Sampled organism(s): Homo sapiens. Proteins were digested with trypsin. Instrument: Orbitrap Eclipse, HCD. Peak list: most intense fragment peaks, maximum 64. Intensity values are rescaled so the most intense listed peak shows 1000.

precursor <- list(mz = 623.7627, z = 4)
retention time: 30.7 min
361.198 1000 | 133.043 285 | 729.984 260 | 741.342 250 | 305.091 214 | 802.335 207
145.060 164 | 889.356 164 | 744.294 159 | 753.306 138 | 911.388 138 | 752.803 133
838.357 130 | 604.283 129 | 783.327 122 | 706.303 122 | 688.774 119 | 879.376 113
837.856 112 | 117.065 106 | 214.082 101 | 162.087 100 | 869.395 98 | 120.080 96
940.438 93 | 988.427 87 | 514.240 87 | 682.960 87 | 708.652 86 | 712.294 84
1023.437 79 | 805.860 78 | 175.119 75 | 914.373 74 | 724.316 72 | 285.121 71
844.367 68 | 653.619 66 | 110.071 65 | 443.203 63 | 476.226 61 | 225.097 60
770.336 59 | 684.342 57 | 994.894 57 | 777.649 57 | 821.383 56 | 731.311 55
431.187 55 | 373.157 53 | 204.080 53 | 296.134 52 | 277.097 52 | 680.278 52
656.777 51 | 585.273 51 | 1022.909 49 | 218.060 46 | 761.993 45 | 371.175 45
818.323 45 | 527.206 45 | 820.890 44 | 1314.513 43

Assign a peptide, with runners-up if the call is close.
SGC(cam)AASHFAVQEC(cam)M(ox)AQHQDWR - 99%

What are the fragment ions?
m/z 110.071: immonium H
m/z 117.065: a2
m/z 120.080: immonium F
m/z 133.043: immonium C(cam)
m/z 145.060: b2
m/z 175.119: y1
m/z 218.060: int GC(cam)
m/z 225.097: int SH
m/z 277.097: a3
m/z 296.134: int ASH
m/z 305.091: b3
m/z 361.198: y2
m/z 371.175: y5^2+
m/z 443.203: int ASHF
m/z 476.226: y3
m/z 604.283: y4
m/z 653.619: y15^3+
m/z 656.777: y10-CH4SO^2+
m/z 688.774: y10^2+
m/z 706.303: y17^3+
m/z 724.316: y5-NH3
m/z 729.984: y18^3+
m/z 741.342: y5
m/z 744.294: y11-NH3^2+
m/z 752.803: y11^2+
m/z 753.306: y11^2+ iso1
m/z 770.336: y12-CH4SO^2+
m/z 783.327: y19^3+
m/z 802.335: y12^2+
m/z 805.860: y13-CH4SO^2+
m/z 818.323: b8
m/z 837.856: y13^2+
m/z 838.357: y13^2+ iso1
m/z 869.395: y6
m/z 889.356: b9
m/z 911.388: y14^2+
m/z 940.438: y7
m/z 988.427: b10
m/z 1023.437: y16^2+